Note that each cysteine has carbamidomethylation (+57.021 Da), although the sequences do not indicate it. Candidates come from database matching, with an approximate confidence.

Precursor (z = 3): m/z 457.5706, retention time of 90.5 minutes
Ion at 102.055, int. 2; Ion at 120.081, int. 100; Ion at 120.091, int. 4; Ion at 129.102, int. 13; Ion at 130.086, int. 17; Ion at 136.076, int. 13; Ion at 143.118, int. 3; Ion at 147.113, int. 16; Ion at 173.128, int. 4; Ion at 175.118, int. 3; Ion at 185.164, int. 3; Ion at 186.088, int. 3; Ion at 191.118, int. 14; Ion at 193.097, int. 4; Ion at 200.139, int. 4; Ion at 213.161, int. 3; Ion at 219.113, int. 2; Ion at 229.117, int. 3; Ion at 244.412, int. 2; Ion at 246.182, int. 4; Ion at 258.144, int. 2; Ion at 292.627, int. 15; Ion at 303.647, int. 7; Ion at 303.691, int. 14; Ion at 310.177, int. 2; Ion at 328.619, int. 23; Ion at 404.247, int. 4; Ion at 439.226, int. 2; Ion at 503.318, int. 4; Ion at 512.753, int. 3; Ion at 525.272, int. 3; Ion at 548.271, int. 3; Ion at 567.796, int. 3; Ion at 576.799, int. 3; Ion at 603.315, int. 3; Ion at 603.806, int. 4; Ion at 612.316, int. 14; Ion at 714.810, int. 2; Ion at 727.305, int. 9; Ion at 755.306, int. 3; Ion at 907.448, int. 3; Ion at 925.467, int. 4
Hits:
  FANIGDVIVASVK, carrying a calcium ion in place of two protons (+37.947 Da) at an undetermined site, 0.90
Species: Streptococcus mutans | Observed mass: 1369.690 Da
Matched peaks:
147.11: y1
246.18: y2
404.25: y4
503.32: y5
925.47: y9
576.80: y11++
612.32: y12++
219.11: b2
755.31: b7
129.10: y1-H2O
130.09: y1-NH3
907.45: y9-H2O
567.80: y11-H2O++
603.32: y12-H2O++
603.81: y12-NH3++
191.12: a2
727.31: a7
185.16: int(VI-CO)
186.09: int(AN)
213.16: int(VI)
258.14: int(VAS)
120.08: imm. F

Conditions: Sample origin: Streptococcus mutans serotype C. Recorded for this sample: material: cytoplasmic membrane; medium: Terleckyj defined medium; genotype: wild type. Peptides were generated by digestion with trypsin. MS/MS acquired on Q Exactive HF.